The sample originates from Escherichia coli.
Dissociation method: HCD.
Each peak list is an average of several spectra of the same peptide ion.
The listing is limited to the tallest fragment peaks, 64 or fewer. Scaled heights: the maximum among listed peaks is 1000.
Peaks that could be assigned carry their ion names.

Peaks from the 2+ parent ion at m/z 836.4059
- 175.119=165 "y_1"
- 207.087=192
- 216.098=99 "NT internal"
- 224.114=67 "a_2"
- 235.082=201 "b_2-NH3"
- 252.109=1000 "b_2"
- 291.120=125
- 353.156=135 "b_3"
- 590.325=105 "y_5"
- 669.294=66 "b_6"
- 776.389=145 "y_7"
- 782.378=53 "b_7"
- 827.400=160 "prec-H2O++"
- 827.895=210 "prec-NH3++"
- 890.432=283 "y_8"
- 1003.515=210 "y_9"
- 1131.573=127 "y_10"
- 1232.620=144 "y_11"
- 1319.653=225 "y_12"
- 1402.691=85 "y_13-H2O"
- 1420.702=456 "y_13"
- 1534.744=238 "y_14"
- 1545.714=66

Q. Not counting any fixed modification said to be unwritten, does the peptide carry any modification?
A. Modifications to report: none.

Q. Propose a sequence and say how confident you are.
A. HNTSTQLNGENSTLR
Estimated confidence: 0.99

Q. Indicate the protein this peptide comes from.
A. Iron-sulfur cluster assembly protein SufD (sufD, P77689), residues 255 to 269.